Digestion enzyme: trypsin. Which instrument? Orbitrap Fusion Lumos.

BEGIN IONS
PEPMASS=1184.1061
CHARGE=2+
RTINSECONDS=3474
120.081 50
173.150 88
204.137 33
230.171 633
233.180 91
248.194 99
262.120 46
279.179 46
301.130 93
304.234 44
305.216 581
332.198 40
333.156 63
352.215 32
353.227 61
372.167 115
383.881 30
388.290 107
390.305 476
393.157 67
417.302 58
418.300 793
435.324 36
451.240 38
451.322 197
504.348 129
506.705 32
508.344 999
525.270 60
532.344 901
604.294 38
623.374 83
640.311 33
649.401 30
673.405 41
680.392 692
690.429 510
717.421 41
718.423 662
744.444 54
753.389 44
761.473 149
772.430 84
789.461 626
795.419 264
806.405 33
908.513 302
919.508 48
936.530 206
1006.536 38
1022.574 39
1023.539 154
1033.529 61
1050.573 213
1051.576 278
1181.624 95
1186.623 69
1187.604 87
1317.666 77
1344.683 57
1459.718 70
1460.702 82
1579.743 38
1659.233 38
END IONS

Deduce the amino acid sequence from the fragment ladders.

Since the precursor at m/z 1184.1061 has charge 2+, its neutral mass is 2366.198 Da.

Starting from water plus a proton (19.018), the y series reads from the C-terminus:
y1 451.322: +432.304 = K(+304.21)
y2 508.344: +57.022 = G
y3 623.374: +115.030 = D
y4 680.392: +57.018 = G
y5 795.419: +115.027 = D
y6 908.513: +113.094 = L/I
y7 1023.539: +115.026 = D
Intact peptide (MH+) less the final y ion: 1343.67 = an unread stretch

For the b series, read from the N-terminus and start from a proton (1.007):
b1 418.300: +417.293 = L/I with the terminal +304.21
b2 532.344: +114.044 = N
b3 718.423: +186.079 = W
b4 789.461: +71.038 = A
b5 936.530: +147.069 = F
b6 1050.573: +114.043 = N
b7 1181.624: +131.051 = M
b8 1344.683: +163.059 = Y
b9 1459.718: +115.035 = D

It matches (+304.21)-LNWAFNMYDLDGDGK(+304.21), which is 2366.186 Da by calculation. Caveat: nothing in these steps tells L from I.

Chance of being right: 99%
Fragment assignments:
120.081,immonium F
262.120,internal FN
301.130,internal NW
305.216,intact tag
333.156,internal AFN
372.167,internal NWA
390.305,a1
418.300,b1
451.322,y1
504.348,a2
508.344,y2
532.344,b2
623.374,y3
680.392,y4
690.429,a3
718.423,b3
772.430,b4-NH3
789.461,b4
795.419,y5
908.513,y6
919.508,b5-NH3
936.530,b5
1022.574,a6
1023.539,y7
1050.573,b6
1051.576,b6 13C
1181.624,b7
1344.683,b8
1459.718,b9